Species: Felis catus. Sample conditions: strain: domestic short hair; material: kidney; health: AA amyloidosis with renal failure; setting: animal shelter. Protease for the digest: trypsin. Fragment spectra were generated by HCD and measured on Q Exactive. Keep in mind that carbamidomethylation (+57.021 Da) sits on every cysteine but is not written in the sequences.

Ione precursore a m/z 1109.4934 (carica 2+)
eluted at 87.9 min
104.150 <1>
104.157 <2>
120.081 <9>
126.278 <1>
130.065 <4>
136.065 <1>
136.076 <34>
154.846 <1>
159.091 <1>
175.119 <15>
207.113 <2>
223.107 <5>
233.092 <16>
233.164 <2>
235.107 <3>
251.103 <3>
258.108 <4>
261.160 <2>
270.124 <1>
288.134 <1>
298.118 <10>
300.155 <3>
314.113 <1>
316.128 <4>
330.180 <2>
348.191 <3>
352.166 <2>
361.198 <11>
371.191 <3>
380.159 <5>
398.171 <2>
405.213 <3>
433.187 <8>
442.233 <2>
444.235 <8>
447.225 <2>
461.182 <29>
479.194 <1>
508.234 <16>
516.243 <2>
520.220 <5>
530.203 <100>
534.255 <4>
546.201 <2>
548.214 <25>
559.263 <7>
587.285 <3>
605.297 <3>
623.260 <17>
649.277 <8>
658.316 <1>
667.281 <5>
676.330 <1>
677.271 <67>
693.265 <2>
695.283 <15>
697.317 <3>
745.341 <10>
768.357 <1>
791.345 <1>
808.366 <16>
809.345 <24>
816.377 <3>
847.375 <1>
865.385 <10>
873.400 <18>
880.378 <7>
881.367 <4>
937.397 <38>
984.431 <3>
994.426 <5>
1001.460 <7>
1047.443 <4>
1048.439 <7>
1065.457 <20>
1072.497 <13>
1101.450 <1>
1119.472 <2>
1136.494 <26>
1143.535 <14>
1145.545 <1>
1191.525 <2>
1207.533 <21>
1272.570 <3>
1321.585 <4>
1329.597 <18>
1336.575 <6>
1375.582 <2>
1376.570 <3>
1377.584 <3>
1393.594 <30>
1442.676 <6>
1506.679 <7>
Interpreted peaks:
mz,ion
175.119,y1
361.198,y2
508.234,y3
623.260,y4
809.345,y5
880.378,y6
937.397,y7
1065.457,y8
1136.494,y9
1207.533,y10
1336.575,y11
1393.594,y12
1506.679,y13
444.235,y3-CH4SO
559.263,y4-CH4SO
745.341,y5-CH4SO
816.377,y6-CH4SO
873.400,y7-CH4SO
1001.460,y8-CH4SO
1047.443,y8-H2O
1048.439,y8-NH3
1072.497,y9-CH4SO
1119.472,y9-NH3
1143.535,y10-CH4SO
1272.570,y11-CH4SO
1329.597,y12-CH4SO
1375.582,y12-H2O
1376.570,y12-NH3
1442.676,y13-CH4SO
298.118,b2-NH3
461.182,b3-NH3
548.214,b4-NH3
695.283,b5-NH3
808.366,b6-NH3
865.385,b7-NH3
994.426,b8-NH3
1321.585,b12-NH3
207.113,int. SF-CO
223.107,int. YS-CO
233.092,int. YS-H2O
233.164,int. FL-CO
235.107,int. SF
251.103,int. YS
258.108,int. GEA
261.160,int. FL
300.155,int. LGE
330.180,int. SFL-H2O
348.191,int. SFL
371.191,int. LGEA
380.159,int. YSF-H2O
398.171,int. YSF
405.213,int. SFLG
447.225,int. FLGE
120.081,immonium F
136.076,immonium Y
159.091,immonium W
1377.584,y12-NH3 isotope
First choice: QWYSFLGEAAQGAWDM(ox)WR
Certainty: 99%
Alternatives: -
Mods: oxidation on M16 | Mass error: -0.7 ppm | Bond coverage: 13 of 17 | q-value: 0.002 | Source protein: Serum amyloid A protein (SAA1, P19707) | Residues: 19-36 | Observed mass: 2216.972 Da | Cleavage: one end was not made by the enzyme | Residues the ladder does not order: Q1-F5